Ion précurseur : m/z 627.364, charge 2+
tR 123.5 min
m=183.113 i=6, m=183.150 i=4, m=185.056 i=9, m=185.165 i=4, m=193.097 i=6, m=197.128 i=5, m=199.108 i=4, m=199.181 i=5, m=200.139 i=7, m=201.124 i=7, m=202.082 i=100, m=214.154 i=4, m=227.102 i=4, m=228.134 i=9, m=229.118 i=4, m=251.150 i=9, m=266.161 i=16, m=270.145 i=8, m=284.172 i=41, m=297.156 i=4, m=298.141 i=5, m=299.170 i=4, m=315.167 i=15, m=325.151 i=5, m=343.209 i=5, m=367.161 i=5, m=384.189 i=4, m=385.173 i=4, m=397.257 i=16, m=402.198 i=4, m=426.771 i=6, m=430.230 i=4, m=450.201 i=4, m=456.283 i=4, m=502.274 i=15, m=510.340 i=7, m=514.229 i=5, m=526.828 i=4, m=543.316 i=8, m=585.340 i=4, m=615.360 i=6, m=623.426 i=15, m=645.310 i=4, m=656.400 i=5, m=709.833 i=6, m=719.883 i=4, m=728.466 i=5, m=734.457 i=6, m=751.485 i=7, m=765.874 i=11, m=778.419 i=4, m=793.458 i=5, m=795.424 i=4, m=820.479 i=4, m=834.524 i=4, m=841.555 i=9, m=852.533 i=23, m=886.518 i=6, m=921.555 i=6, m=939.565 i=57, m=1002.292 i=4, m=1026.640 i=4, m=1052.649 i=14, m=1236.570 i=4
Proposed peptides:
  SNLSTQLLIHK (high)
Modifications: none; Monoisotopic mass: 1252.7139 Da; Intensity explained: 69%; Cleavages seen: 8 of 10; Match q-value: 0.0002; From protein: Large ribosomal subunit protein bL17 (rplQ, Q8KAJ9); Residues: 22-32; Taxon: Chlorobaculum tepidum
Marked peaks:
183.11,LS-18 internal
185.06,b2-17
200.14,NL-28 internal
201.12,LS internal
202.08,b2
228.13,NL internal
251.15,IH internal
266.16,y2-18
284.17,y2
297.16,b3-18
298.14,b3-17
315.17,b3
384.19,b4-18
385.17,b4-17
397.26,y3
402.20,b4
426.77,y7^2
430.23,LSTQ internal
456.28,TQLL internal
510.34,y4
526.83,y9^2
623.43,y5
734.46,y6-17
751.49,y6
834.52,y7-18
852.53,y7
921.56,y8-18
939.57,y8
1052.65,y9

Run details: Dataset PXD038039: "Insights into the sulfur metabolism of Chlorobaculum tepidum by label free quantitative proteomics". Sample origin: Chlorobaculum tepidum TLS. Recorded for this sample: material: whole cell lysate; time: 20 hours post incubation. The protease used was trypsin. Fragmentation method: HCD.